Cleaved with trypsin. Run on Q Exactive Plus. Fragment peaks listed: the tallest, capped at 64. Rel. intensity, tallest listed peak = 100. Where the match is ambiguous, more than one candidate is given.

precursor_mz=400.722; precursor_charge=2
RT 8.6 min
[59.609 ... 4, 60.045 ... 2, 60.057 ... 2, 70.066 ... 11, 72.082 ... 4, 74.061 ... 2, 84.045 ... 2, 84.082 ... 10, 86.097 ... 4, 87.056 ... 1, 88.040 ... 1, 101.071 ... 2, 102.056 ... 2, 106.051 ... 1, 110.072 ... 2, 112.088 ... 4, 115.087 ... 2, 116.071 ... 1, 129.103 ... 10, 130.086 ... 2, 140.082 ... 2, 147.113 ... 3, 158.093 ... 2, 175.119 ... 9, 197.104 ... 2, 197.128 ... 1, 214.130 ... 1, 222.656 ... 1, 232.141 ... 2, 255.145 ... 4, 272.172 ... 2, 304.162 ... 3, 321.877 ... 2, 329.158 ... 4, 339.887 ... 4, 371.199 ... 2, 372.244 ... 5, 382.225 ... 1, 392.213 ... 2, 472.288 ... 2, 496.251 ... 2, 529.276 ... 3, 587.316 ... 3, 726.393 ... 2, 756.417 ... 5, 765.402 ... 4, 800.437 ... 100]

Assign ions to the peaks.
70.066 → P immonium
72.082 → V immonium
74.061 → T immonium
88.040 → D immonium
112.088 → R-NH3 immonium
158.093 → y1-NH3+
175.119 → y1+
197.104 → b2-NH3+
214.130 → b2+
255.145 → y2-NH3+
272.172 → y2+
329.158 → b3+
392.213 → p-NH3++
472.288 → y4+
529.276 → b5+
587.316 → y5+
726.393 → y6-NH3+
800.437 → p+

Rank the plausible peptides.
GRDVTPR - very likely

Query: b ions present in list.
b2, b3 and b5.

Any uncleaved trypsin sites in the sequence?
1, on the C-terminal side of R2.